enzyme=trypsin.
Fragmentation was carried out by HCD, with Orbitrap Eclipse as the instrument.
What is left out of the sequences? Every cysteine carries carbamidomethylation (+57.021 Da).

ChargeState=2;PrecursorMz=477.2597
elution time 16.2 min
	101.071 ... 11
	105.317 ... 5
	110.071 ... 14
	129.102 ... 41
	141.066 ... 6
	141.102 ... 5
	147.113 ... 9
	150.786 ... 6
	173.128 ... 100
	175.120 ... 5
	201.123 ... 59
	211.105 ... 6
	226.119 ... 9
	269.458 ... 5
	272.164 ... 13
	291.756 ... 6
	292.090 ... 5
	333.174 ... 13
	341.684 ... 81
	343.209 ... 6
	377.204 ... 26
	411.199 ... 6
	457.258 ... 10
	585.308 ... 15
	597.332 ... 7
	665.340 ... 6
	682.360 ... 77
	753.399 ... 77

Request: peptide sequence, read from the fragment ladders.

The precursor is at m/z 477.2597, its charge is 2+, and its neutral mass is 952.505 Da.

y-ion series, C-terminus onward, starting at 19.018 (water plus a proton):
y1 175.120: +156.102 = R
y3 343.209: +168.089 = possibly A + P (order not shown)
y4 457.258: +114.049 = N
y5 585.308: +128.050 = Q
y7 753.399: +168.091 = possibly A + P (order not shown)
Gap between the last y ion and the whole peptide (MH+): 200.11 = possibly L/I + S, or T + V (order not shown)

b series, N-terminal residue first, counted from a proton (1.007):
b2 201.123: +200.116 = possibly L/I + S, or T + V (order not shown)
b3 272.164: +71.041 = A
b? 682.360: +410.196 = unidentified residues
From the end of the b ladder to the whole peptide (MH+, less water): 253.14 = possibly P + R (order not shown)

From b 272.164, y 585.308 and the neutral mass: 97.05 = P
From b 682.360, y 343.209 and the neutral mass: 71.05 = A
From b 682.360, y 175.120 and the neutral mass: 97.04 = P

Reading, N- to C-terminus: [gap 200.116]APQNAPR (unresolved stretches are given as masses).

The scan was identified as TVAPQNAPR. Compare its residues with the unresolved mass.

200.116 = TV (calculated 200.116)
Total: 952.509 Da calculated, 952.505 Da from the precursor.

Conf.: 0.99
Annotation:
Imm-Q	101.071
a2	173.128
y1	175.120
b2	201.123
internal PQ	226.119
b3	272.164
y6-NH3 2+	333.174
y6 2+	341.684
y3	343.209
y7 2+	377.204
internal APQN	411.199
y4	457.258
y5	585.308
y6-NH3	665.340
b7	682.360
y7	753.399